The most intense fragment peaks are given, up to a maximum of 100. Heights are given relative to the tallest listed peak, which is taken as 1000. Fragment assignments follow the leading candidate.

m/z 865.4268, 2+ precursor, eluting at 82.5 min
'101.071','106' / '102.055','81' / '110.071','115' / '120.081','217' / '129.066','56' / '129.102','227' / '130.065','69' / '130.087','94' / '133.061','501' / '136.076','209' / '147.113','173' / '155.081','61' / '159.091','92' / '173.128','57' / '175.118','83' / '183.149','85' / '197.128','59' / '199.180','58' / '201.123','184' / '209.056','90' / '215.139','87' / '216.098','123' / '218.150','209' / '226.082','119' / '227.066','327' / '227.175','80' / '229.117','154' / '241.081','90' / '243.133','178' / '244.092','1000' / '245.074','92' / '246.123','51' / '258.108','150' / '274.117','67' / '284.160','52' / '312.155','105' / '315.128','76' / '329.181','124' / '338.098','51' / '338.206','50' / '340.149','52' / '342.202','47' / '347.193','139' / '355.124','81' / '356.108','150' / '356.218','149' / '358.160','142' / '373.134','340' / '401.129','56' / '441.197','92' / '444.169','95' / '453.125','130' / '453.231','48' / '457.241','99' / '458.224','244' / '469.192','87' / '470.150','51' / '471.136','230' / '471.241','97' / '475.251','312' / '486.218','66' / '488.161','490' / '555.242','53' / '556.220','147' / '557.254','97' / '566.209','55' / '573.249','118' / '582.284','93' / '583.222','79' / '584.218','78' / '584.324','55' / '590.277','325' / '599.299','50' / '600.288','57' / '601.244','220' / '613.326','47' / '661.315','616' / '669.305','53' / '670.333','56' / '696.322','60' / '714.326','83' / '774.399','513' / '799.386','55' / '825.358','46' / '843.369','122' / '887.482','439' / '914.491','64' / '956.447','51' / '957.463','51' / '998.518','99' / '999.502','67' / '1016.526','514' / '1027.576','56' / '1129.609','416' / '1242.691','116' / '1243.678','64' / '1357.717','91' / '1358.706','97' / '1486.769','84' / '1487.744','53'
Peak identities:
m/z 147.113: y1
m/z 218.150: y2
m/z 347.193: y3
m/z 475.251: y4
m/z 590.277: y5
m/z 661.315: y6
m/z 774.399: y7
m/z 887.482: y8
m/z 1016.526: y9
m/z 1129.609: y10
m/z 1242.691: y11
m/z 1357.717: y12
m/z 1486.769: y13
m/z 244.092: b2
m/z 373.134: b3
m/z 488.161: b4
m/z 601.244: b5
m/z 714.326: b6
m/z 843.369: b7
m/z 956.447: b8
m/z 129.102: y1-H2O
m/z 130.087: y1-NH3
m/z 201.123: y2-NH3
m/z 329.181: y3-H2O
m/z 457.241: y4-H2O
m/z 458.224: y4-NH3
m/z 573.249: y5-NH3
m/z 998.518: y9-H2O
m/z 999.502: y9-NH3
m/z 226.082: b2-H2O
m/z 227.066: b2-NH3
m/z 355.124: b3-H2O
m/z 356.108: b3-NH3
m/z 470.150: b4-H2O
m/z 471.136: b4-NH3
m/z 584.218: b5-NH3
m/z 696.322: b6-H2O
m/z 825.358: b7-H2O
m/z 216.098: a2
m/z 199.180: internal-LL-CO
m/z 215.139: internal-LE-CO
m/z 227.175: internal-LL
m/z 229.117: internal-DL
m/z 243.133: internal-LE
m/z 245.074: internal-ED
m/z 258.108: internal-QE
m/z 315.128: internal-ADQ
m/z 338.206: internal-LLE-H2O
m/z 340.149: internal-EDL-H2O
m/z 342.202: internal-DLL
m/z 356.218: internal-LLE
m/z 358.160: internal-EDL
m/z 444.169: internal-ADQE
m/z 471.241: internal-EDLL
m/z 486.218: internal-QEDL
m/z 101.071: Q immonium
m/z 102.055: E immonium
First choice: DQEDLLELLADQEAK, 0.99
PTMs: none
Formula: C73H120N18O30
Precursor error: -1.6 ppm
Intensity explained: 73%
Cleavages seen: 13 of 14
Species: Drosophila melanogaster
Residues whose order the peaks leave open: D1-Q2

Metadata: The sample originates from Drosophila melanogaster. The sample was digested using trypsin. The peptide ions were fragmented by HCD; the mass spectrometer was Q Exactive.